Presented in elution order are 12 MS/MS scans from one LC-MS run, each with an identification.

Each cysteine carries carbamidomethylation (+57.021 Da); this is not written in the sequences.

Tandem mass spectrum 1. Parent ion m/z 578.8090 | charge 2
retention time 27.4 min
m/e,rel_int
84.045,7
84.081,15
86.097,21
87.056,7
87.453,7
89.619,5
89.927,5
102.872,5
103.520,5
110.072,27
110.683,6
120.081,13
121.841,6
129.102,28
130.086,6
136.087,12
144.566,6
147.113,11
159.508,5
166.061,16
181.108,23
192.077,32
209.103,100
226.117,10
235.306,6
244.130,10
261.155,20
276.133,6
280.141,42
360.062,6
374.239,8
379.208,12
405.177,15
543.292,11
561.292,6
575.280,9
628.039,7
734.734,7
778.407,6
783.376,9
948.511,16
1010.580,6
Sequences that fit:
  AHAVFQEINK: 99%
Modified residues: none
Molecular formula: C52H81N15O15
Bond coverage: 7 of 9
Source protein: Sterol carrier protein 2b (scp2b, A0A8C4E3E0)
Order not shown by the fragments: F5-E7
Interpreted peaks:
| m/z | ion |
|---|---|
| 209.10 | b2 |
| 280.14 | b3 |
| 129.10 | y1-H2O |
| 110.07 | Imm-H |
| 181.11 | a2 |
| 86.10 | Imm-L/I |
| 261.16 | y2 |
| 948.51 | y8 |
| 84.08 | Imm-K-NH3 |
| 405.18 | internal FQE |
| 120.08 | Imm-F |
| 379.21 | b4 |
| 147.11 | y1 |
| 543.29 | y9^2 |
| 244.13 | y2-NH3 |
| 783.38 | b7 |
| 374.24 | y3 |
| 87.06 | Imm-N |
| 84.05 | Imm-E-H2O |
| 778.41 | y6 |
| 130.09 | y1-NH3 |
| 276.13 | internal FQ |

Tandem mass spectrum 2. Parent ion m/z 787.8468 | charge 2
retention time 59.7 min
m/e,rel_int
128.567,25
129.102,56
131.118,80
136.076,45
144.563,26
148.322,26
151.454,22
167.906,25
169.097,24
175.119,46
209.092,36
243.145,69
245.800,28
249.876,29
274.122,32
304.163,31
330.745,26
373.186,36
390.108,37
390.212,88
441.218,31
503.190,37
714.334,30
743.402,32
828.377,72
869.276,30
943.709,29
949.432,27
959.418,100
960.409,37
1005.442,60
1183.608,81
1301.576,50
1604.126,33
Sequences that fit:
  LCNDLMNCLHER: 99%
Modified residues: only the fixed ones
Molecular formula: C62H103N21O21S3
Bond coverage: 8 of 11
Source protein: Protein kinase C and casein kinase substrate in neurons 2 (pacsin2, A0A8C4ISG3)
Order not shown by the fragments: L1-C2, N3-D4, C8-L9
Interpreted peaks:
| m/z | ion |
|---|---|
| 959.42 | y7 |
| 828.38 | y6 |
| 1301.58 | y10 |
| 175.12 | y1 |
| 390.11 | internal CND |
| 503.19 | b4 |
| 274.12 | b2 |
| 304.16 | y2 |
| 441.22 | y3 |
| 714.33 | y5 |

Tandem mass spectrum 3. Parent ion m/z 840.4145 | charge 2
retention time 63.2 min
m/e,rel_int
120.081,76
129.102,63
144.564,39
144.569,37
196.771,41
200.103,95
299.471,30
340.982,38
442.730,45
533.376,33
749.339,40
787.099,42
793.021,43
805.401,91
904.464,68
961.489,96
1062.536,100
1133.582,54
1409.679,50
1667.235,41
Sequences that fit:
  AQAEFATGVMSNQAVR: 90%
Modified residues: none
Molecular formula: C70H114N22O24S
Bond coverage: 7 of 15
Source protein: Secretory carrier-associated membrane protein (scamp3, A0A8C4NKY3)
Order not shown by the fragments: A1-Q2, E4-F5, M10-R16
Interpreted peaks:
| m/z | ion |
|---|---|
| 1062.54 | y10 |
| 961.49 | y9 |
| 200.10 | b2 |
| 805.40 | y7 |
| 120.08 | Imm-F |
| 904.46 | y8 |
| 1133.58 | y11 |
| 1409.68 | y13 |

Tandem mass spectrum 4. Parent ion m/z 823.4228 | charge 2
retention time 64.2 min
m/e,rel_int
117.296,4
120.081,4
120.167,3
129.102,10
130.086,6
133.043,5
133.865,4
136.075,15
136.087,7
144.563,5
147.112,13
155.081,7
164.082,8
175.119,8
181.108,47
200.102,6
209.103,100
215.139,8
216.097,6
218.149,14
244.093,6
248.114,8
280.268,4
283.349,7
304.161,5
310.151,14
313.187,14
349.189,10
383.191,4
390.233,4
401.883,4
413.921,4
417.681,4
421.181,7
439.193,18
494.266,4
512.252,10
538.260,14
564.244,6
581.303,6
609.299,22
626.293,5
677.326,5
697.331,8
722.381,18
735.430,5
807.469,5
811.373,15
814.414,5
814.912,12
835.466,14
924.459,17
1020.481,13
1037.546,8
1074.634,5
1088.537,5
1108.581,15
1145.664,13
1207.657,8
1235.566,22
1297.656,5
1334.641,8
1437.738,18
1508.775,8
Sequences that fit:
  HATEVAILNANYMAK: 99%
Modified residues: none
Molecular formula: C72H116N20O22S
Bond coverage: 14 of 14
Source protein: Glycine cleavage system P protein (gldc, A0A8C4I757)
Order not shown by the fragments: none
Interpreted peaks:
| m/z | ion |
|---|---|
| 209.10 | b2 |
| 181.11 | a2 |
| 609.30 | b6 |
| 1437.74 | y13 |
| 722.38 | b7 |
| 439.19 | b4 |
| 924.46 | y8 |
| 1108.58 | y10 |
| 811.37 | y7 |
| 136.08 | Imm-Y |
| 218.15 | y2 |
| 835.47 | b8 |
| 310.15 | b3 |
| 538.26 | b5 |
| 147.11 | y1 |
| 814.91 | precursor-NH3^2 |
| 349.19 | y3 |
| 512.25 | y4 |
| 129.10 | y1-H2O |
| 1207.66 | y11 |
| 1508.78 | y14 |
| 1037.55 | y9 |
| 697.33 | y6 |
| 421.18 | b4-H2O |
| 581.30 | a6 |
| 130.09 | y1-NH3 |
| 626.29 | y5 |
| 814.41 | precursor-H2O^2 |
| 1297.66 | b12 |
| 807.47 | a8 |

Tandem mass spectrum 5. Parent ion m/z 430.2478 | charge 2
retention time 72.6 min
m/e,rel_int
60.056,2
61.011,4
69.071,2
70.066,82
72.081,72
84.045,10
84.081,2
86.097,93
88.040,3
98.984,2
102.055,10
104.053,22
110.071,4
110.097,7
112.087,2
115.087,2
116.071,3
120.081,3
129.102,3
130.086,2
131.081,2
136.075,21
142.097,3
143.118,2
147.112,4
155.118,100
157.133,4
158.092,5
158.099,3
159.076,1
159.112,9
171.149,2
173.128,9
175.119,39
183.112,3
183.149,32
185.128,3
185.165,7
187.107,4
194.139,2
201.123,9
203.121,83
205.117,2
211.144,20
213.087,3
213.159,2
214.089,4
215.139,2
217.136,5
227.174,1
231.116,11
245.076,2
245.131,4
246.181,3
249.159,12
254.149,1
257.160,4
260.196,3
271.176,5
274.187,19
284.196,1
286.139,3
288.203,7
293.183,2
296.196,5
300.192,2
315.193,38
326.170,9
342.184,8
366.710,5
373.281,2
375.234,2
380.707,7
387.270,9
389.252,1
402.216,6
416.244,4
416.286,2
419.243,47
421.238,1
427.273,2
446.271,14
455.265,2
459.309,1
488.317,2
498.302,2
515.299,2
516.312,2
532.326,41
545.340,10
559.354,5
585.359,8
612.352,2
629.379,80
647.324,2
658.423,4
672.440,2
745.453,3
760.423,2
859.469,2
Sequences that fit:
  VMPLMIR: 99%
Modified residues: none
Molecular formula: C38H70N10O8S2
Bond coverage: 6 of 6
Source protein: selenide, water dikinase (A0A8C4E5E9)
Order not shown by the fragments: none
Interpreted peaks:
| m/z | ion |
|---|---|
| 86.10 | Imm-L/I |
| 203.12 | a2 |
| 70.07 | Imm-P |
| 629.38 | y5 |
| 72.08 | Imm-V |
| 419.24 | y3 |
| 532.33 | y4 |
| 175.12 | y1 |
| 315.19 | y5^2 |
| 183.15 | internal PL-CO |
| 104.05 | Imm-M |
| 211.14 | internal PL |
| 231.12 | b2 |
| 342.18 | internal MPL |
| 288.20 | y2 |
| 402.22 | y3-NH3 |
| 158.09 | y1-NH3 |
| 271.18 | y2-NH3 |
| 217.14 | internal LM-CO |
| 245.13 | internal LM |
| 760.42 | y6 |
| 455.27 | internal PLMI |
| 612.35 | y5-NH3 |
| 112.09 | Imm-R-NH3 |
| 515.30 | y4-NH3 |
| 421.24 | precursor-H2O^2 |
Likely also present: LSLVALSR (2+, m/z 429.77): b2 201.12, y3 375.23, y4 446.27, y5 545.34, y6 658.42, y7 745.45

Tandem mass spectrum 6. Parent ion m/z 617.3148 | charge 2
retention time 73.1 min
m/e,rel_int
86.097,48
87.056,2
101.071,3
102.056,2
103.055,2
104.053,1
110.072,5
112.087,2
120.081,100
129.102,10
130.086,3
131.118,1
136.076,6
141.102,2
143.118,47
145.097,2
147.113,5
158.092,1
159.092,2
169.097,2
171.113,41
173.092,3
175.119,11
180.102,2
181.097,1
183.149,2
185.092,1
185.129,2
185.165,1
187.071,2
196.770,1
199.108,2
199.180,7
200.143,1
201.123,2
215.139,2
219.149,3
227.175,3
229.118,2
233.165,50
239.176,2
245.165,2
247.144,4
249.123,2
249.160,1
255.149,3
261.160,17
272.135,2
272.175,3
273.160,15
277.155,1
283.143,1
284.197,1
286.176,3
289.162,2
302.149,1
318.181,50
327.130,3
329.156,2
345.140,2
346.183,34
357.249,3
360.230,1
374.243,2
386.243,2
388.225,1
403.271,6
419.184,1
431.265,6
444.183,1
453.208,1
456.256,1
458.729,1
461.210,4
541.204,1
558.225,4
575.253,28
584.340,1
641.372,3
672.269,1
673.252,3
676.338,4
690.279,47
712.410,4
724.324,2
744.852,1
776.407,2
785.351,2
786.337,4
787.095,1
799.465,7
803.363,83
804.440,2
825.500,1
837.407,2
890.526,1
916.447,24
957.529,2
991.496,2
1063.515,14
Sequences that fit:
  AVFILDNDGNR: 99%
Modified residues: none
Molecular formula: C53H84N16O18
Bond coverage: 9 of 10
Source protein: Coatomer subunit zeta (copz2, A0A8C4INY9)
Order not shown by the fragments: A1-V2
Interpreted peaks:
| m/z | ion |
|---|---|
| 120.08 | Imm-F |
| 803.36 | y7 |
| 318.18 | b3 |
| 233.17 | internal FI-CO |
| 86.10 | Imm-L/I |
| 143.12 | a2 |
| 690.28 | y6 |
| 171.11 | b2 |
| 346.18 | y3 |
| 575.25 | y5 |
| 916.45 | y8 |
| 261.16 | internal FI |
| 1063.52 | y9 |
| 175.12 | y1 |
| 199.18 | internal IL-CO |
| 431.27 | b4 |
| 403.27 | a4 |
| 461.21 | y4 |
| 786.34 | y7-NH3 |
| 558.23 | y5-NH3 |
| 247.14 | internal VF |
| 673.25 | y6-NH3 |
| 227.18 | internal IL |
| 219.15 | internal VF-CO |
| 374.24 | internal FIL |
| 229.12 | internal LD |
| 201.12 | internal LD-CO |
| 272.14 | y2-NH3 |
| 112.09 | Imm-R-NH3 |
| 785.35 | y7-H2O |
| 329.16 | y3-NH3 |
| 289.16 | y2 |
| 87.06 | Imm-N |
| 158.09 | y1-NH3 |
| 444.18 | y4-NH3 |
| 360.23 | internal VFI |
| 458.73 | y8^2 |
| 672.27 | y6-H2O |

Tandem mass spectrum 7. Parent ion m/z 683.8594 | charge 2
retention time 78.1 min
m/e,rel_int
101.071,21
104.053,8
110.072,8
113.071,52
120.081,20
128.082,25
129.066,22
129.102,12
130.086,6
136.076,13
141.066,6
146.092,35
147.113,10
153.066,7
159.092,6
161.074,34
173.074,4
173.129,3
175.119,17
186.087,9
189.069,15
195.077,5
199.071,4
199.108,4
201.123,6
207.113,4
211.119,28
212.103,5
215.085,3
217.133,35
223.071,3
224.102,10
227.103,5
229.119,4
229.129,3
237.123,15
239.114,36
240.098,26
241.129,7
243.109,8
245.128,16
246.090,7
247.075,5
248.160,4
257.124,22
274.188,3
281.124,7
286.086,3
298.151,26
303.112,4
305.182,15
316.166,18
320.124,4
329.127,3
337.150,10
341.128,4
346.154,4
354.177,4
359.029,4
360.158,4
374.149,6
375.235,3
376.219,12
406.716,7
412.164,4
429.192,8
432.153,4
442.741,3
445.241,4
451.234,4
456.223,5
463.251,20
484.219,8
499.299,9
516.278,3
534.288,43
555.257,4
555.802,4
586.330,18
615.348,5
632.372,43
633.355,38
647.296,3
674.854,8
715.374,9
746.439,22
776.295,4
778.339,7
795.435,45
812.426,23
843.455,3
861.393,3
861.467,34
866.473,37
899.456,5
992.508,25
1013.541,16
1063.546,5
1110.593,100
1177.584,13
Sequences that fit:
  QQPFAYGSLTVR: 99%
Modified residues: none
Molecular formula: C62H95N17O18
Bond coverage: 8 of 11
Source protein: 4'-phosphopantetheine phosphatase (pank4, A0A8C4IEZ1)
Order not shown by the fragments: G7-L9
Interpreted peaks:
| m/z | ion |
|---|---|
| 1110.59 | y10 |
| 795.44 | y7 |
| 632.37 | y6 |
| 866.47 | y8 |
| 239.11 | b2-H2O |
| 240.10 | b2-NH3 |
| 257.12 | b2 |
| 101.07 | a1 |
| 120.08 | Imm-F |
| 316.17 | internal PFA |
| 175.12 | y1 |
| 1013.54 | y9 |
| 136.08 | Imm-Y |
| 337.15 | b3-NH3 |
| 484.22 | b4-NH3 |
| 674.85 | precursor-H2O^2 |
| 615.35 | y6-NH3 |
| 555.80 | y10^2 |
| 354.18 | b3 |
| 555.26 | b5-NH3 |
| 274.19 | y2 |
| 861.39 | b8-H2O |
| 229.13 | a2 |
| 375.24 | y3 |
Likely also present: GMGGAMDLVASAGTK (2+, m/z 683.33): y1 147.11, b2 189.07, b3 246.09, y2 248.16, b4 303.11, y3 305.18, b5 374.15, y4 376.22, y5 463.25, y6 534.29, y7 633.36, y8 746.44, y9 861.47, y10 992.51, y11 1063.55, y13 1177.58

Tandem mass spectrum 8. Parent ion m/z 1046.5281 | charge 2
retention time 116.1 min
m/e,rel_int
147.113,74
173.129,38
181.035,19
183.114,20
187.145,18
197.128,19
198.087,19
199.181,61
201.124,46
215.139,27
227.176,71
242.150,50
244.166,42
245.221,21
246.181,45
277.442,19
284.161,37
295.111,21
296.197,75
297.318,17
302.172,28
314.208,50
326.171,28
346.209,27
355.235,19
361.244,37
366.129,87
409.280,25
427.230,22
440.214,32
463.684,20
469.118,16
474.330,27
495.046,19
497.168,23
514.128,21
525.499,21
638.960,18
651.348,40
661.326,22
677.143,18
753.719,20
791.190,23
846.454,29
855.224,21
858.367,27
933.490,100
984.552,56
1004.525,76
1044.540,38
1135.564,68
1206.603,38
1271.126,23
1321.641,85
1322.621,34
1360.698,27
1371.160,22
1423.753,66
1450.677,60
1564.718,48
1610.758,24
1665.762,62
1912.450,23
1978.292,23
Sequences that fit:
  LLSLTNEDAMASNEELTIK: 99%
Modified residues: none
Molecular formula: C88H150N22O34S
Bond coverage: 14 of 18
Order not shown by the fragments: N13-E15, T17-I18
Interpreted peaks:
| m/z | ion |
|---|---|
| 933.49 | y8 |
| 1321.64 | y12 |
| 1004.53 | y9 |
| 296.20 | b3-H2O |
| 147.11 | y1 |
| 227.18 | b2 |
| 1135.56 | y10 |
| 1665.76 | y15 |
| 199.18 | a2 |
| 1450.68 | y13 |
| 314.21 | b3 |
| 1564.72 | y14 |
| 201.12 | internal LS |
| 173.13 | internal LS-CO |
| 1206.60 | y11 |
| 361.24 | y3 |
| 284.16 | internal SLT-H2O |
| 846.45 | y7 |
| 302.17 | internal SLT |
| 215.14 | internal LT |
| 474.33 | y4 |
| 409.28 | b4-H2O |
| 661.33 | y12^2 |
| 183.11 | internal LS-H2O |
| 197.13 | internal LT-H2O |
| 187.15 | internal LT-CO |

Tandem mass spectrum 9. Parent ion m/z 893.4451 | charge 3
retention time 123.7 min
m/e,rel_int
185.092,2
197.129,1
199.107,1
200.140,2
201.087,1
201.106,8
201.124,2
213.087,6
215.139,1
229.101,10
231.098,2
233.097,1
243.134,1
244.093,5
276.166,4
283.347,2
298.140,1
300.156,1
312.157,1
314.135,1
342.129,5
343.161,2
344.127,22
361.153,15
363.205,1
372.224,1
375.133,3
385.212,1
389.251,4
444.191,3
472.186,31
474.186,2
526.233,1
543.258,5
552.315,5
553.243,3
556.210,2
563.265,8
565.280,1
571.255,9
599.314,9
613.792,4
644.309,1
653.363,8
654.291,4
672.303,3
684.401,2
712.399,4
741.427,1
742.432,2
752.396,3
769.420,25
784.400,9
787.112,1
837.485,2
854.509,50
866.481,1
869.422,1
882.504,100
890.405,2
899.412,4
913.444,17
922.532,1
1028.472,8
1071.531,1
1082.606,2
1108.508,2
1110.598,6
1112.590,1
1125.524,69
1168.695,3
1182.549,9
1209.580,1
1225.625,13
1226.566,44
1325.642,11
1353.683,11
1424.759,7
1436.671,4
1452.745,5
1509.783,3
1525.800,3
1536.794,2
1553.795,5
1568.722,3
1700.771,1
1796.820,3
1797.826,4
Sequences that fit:
  RLEAELGIPMDQVTPDEMTYLTR: 99%
Modified residues: none
Molecular formula: C115H188N30O39S2
Bond coverage: 16 of 22
Source protein: isopentenyl-diphosphate Delta-isomerase (idi1, A0A8P4G3Q9)
Order not shown by the fragments: R1-E5, P9-M10, T22-R23
Interpreted peaks:
| m/z | ion |
|---|---|
| 882.50 | b8 |
| 1125.52 | y9 |
| 854.51 | a8 |
| 1226.57 | y10 |
| 472.19 | internal PMDQ |
| 769.42 | b7 |
| 344.13 | internal PMD |
| 913.44 | y7 |
| 1225.63 | b11 |
| 1325.64 | y11 |
| 1353.68 | b12 |
| 229.10 | internal PM |
| 571.26 | internal PMDQV |
| 599.31 | b5 |
| 784.40 | y6 |
| 563.27 | y9^2 |
| 201.11 | internal PM-CO |
| 1028.47 | y8 |
| 653.36 | y5 |
| 1424.76 | a13 |
| 213.09 | internal PD |
| 1110.60 | b10 |
| 244.09 | internal DQ |
| 1452.75 | b13 |
| 1553.80 | b14 |
| 552.32 | y4 |
| 342.13 | internal PDE |
| 389.25 | y3 |
| 613.79 | y10^2 |
| 1436.67 | y12-NH3 |
| 1797.83 | y15+i |
| 712.40 | b6 |
| 276.17 | y2 |
| 1796.82 | y15 |
| 672.30 | internal PMDQVT |
| 375.13 | internal MDQ |
| 1525.80 | a14 |
| 752.40 | b7-NH3 |
| 1568.72 | y13 |
| 343.16 | internal DQV |
| 1082.61 | a10 |
| 185.09 | internal PD-CO |
| 890.41 | y15-NH3^2 |
| 201.12 | internal VT |
| 684.40 | a6 |
| 1108.51 | y9-NH3 |
| 197.13 | internal LT-H2O |
| 243.13 | internal LE |
| 215.14 | internal LT |
| 385.21 | b7^2 |
| 741.43 | a7 |
| 300.16 | internal ELG |
| 372.22 | y3-NH3 |
| 201.09 | internal EA |
| 199.11 | internal TP |
| 233.10 | internal MT |
| 314.14 | internal TPD |

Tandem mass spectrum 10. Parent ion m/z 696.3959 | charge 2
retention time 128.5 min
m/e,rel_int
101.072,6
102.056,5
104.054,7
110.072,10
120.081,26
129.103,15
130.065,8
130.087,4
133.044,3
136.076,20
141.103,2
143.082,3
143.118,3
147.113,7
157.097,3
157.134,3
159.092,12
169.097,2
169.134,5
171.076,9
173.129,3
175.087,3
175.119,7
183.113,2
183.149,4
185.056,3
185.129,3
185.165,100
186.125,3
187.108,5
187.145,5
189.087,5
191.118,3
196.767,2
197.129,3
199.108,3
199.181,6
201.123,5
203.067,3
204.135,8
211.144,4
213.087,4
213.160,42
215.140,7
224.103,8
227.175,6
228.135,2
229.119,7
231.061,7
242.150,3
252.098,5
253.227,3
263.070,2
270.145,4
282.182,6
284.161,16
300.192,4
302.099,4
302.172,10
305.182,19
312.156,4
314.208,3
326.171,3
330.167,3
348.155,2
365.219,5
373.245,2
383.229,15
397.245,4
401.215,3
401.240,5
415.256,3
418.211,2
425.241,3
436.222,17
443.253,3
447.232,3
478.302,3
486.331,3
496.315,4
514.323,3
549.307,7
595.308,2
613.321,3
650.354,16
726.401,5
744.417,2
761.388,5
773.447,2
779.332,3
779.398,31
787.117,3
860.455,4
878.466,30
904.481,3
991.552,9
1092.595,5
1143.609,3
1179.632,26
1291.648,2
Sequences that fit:
  LVSTLVETLMTGK: 99%
Modified residues: none
Molecular formula: C61H110N14O20S
Bond coverage: 11 of 12
Source protein: Proteasome-associated protein ECM29 homolog (ecpas, A0A8P4G7D9)
Order not shown by the fragments: L1-V2
Interpreted peaks:
| m/z | ion |
|---|---|
| 185.17 | a2 |
| 213.16 | b2 |
| 779.40 | y7 |
| 878.47 | y8 |
| 1179.63 | y11 |
| 305.18 | y3 |
| 436.22 | y4 |
| 650.35 | y6 |
| 284.16 | internal STL-H2O |
| 383.23 | b4-H2O |
| 129.10 | y1-H2O |
| 302.17 | internal STL |
| 991.55 | y9 |
| 171.08 | internal ST-H2O |
| 204.14 | y2 |
| 229.12 | internal VE |
| 549.31 | y5 |
| 215.14 | internal TL |
| 104.05 | Imm-M |
| 147.11 | y1 |
| 282.18 | b3-H2O |
| 1092.60 | y10 |
| 401.24 | b4 |
| 187.15 | internal TL-CO |
| 761.39 | y7-H2O |
| 187.11 | y2-NH3 |
| 189.09 | internal ST |
| 102.06 | Imm-E |
| 201.12 | internal VE-CO |
| 130.09 | y1-NH3 |
| 496.32 | b5-H2O |
| 300.19 | b3 |
| 860.46 | y8-H2O |
| 312.16 | internal VET-H2O |
| 486.33 | a5 |
| 330.17 | internal VET |
| 514.32 | b5 |
| 314.21 | internal TLV |
| 197.13 | internal TL-H2O |
| 186.13 | y2-H2O |
| 443.25 | internal TLVE |
| 373.25 | a4 |
| 418.21 | y4-H2O |

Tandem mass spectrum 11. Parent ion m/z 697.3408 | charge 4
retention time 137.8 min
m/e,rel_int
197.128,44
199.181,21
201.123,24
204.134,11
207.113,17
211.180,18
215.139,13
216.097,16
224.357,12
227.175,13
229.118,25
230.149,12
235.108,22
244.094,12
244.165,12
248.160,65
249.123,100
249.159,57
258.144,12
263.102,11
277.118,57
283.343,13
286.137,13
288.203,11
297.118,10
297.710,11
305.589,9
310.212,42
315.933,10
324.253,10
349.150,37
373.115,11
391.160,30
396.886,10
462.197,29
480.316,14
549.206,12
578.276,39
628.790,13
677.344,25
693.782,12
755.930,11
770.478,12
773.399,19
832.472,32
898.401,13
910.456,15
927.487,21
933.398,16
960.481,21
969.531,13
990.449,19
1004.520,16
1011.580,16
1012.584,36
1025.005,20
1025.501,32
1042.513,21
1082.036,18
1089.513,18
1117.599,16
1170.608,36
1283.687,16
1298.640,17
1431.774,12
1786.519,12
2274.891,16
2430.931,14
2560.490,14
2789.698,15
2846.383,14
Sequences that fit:
  FENAYIETCLDFIKDHLVNTDTK: 99%
Modified residues: only the fixed ones
Molecular formula: C124H188N30O41S
Bond coverage: 13 of 22
Source protein: 4'-phosphopantetheine phosphatase (pank4, A0A8C4IEZ1)
Order not shown by the fragments: F1-E2, Y5-I6, T8-L10, D11-F12, H16-L17, N19-D21, T22-K23
Interpreted peaks:
| m/z | ion |
|---|---|
| 249.12 | a2 |
| 248.16 | y2 |
| 277.12 | b2 |
| 578.28 | y5 |
| 349.15 | internal NAY |
| 1170.61 | y10 |
| 1025.50 | y17^2+i |
| 391.16 | b3 |
| 462.20 | b4 |
| 677.34 | y6 |
| 960.48 | y16^2 |
| 1042.51 | y9 |
| 927.49 | y8 |
| 1025.01 | y17^2 |
| 773.40 | y13^2 |
| 990.45 | b16-NH3^2 |
| 1283.69 | y11 |
| 910.46 | y8-NH3 |
| 230.15 | y2-H2O |

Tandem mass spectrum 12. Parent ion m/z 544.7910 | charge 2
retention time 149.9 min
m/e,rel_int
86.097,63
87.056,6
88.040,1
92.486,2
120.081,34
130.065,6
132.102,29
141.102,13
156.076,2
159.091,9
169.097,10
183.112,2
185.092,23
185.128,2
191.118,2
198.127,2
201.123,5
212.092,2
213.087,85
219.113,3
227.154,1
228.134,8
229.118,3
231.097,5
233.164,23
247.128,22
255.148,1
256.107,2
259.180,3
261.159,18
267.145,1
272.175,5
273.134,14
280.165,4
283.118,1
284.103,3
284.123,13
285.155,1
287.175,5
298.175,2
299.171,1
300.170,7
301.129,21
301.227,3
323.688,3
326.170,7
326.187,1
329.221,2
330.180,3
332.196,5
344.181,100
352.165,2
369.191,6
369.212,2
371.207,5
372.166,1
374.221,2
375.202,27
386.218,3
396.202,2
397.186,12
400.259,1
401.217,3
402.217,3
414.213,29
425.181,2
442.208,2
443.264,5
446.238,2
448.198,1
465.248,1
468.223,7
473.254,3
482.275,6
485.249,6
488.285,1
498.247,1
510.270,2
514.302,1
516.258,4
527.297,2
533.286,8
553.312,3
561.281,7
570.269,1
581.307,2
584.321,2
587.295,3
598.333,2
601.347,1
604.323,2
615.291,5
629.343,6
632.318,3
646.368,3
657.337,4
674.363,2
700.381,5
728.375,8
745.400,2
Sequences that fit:
  FLNWLAPDL: 99%
Modified residues: none
Molecular formula: C54H77N11O13
Bond coverage: 7 of 8
Order not shown by the fragments: F1-L2
Interpreted peaks:
| m/z | ion |
|---|---|
| 344.18 | y3 |
| 213.09 | internal PD |
| 86.10 | Imm-L/I |
| 120.08 | Imm-F |
| 414.21 | internal LNW |
| 132.10 | y1 |
| 375.20 | b3 |
| 233.16 | a2 |
| 185.09 | internal PD-CO |
| 247.13 | y2 |
| 301.13 | internal NW |
| 261.16 | b2 |
| 273.13 | internal NW-CO |
| 141.10 | internal AP-CO |
| 284.12 | internal APD |
| 169.10 | internal AP |
| 159.09 | Imm-W |
| 228.13 | internal LN |
| 533.29 | a4 |
| 728.38 | b6-NH3 |
| 326.17 | y3-H2O |
| 300.17 | internal WL |
| 561.28 | b4 |
| 485.25 | internal NWLA |
| 87.06 | Imm-N |
| 272.18 | internal WL-CO |
| 371.21 | internal WLA |
| 657.34 | b5-NH3 |
| 229.12 | y2-H2O |
| 646.37 | a5 |
| 674.36 | b5 |
| 745.40 | b6 |
| 527.30 | internal LNWL |
| 185.13 | internal LA |
| 88.04 | Imm-D |

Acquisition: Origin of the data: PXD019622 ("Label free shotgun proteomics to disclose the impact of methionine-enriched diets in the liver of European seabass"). The sample analysed here came from Dicentrarchus labrax. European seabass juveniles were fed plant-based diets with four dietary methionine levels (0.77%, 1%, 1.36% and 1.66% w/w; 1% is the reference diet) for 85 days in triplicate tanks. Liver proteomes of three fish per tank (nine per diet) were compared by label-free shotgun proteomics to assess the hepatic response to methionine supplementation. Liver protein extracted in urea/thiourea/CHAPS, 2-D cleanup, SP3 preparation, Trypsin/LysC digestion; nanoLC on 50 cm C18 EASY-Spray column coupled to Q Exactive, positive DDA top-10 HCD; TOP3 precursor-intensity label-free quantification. enzyme=trypsin. The instrument was Q Exactive.